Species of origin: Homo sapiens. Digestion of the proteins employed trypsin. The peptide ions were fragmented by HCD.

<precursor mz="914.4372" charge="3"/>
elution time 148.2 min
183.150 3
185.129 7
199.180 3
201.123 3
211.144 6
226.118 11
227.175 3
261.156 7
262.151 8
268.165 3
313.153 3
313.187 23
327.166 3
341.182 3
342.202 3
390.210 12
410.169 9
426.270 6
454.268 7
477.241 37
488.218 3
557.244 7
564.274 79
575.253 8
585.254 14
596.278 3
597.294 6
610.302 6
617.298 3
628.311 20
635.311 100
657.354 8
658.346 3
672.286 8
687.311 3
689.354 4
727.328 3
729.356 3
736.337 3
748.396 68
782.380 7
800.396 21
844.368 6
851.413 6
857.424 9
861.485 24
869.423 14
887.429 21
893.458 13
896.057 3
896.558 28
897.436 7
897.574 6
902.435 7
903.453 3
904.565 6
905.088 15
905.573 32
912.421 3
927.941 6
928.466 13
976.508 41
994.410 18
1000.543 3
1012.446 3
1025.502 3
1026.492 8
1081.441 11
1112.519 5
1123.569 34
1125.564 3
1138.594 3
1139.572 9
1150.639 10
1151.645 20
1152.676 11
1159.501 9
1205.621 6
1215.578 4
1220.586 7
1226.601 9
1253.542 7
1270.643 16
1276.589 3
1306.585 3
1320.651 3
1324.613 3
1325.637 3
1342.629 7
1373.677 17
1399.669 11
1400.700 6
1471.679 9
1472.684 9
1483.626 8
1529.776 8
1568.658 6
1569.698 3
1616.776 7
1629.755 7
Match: IAQPSMTASPQTEEFFDLIASSQSR
Reliability: confident
Molecular formula: C118H185N31O42S | Calculated mass: 2740.3014 Da | Error: -4.2 ppm | Bond coverage: 17 of 24 | Observed mass: 2740.290 Da
Peak identities: 185.129 b2, 199.180 internal LI-CO, 226.118 internal QP, 227.175 internal LI, 262.151 y2, 313.153 internal QPS, 313.187 b3, 327.166 internal PQT, 342.202 internal DLI, 390.210 y3, 410.169 internal FFD, 477.241 y4, 488.218 internal PSMTA, 564.274 y5, 575.253 internal PSMTAS, 585.254 internal PQTEE, 610.302 b6-H2O, 617.298 y6-H2O, 628.311 b6, 635.311 y6, 729.356 b7, 748.396 y7, 782.380 b8-H2O, 800.396 b8, 861.485 y8, 869.423 b9-H2O, 887.429 b9, 927.941 y16²⁺, 976.508 y9, 1123.569 y10, 1270.643 y11, 1324.613 b13-H2O, 1342.629 b13, 1471.679 b14, 1472.684 b14 M+1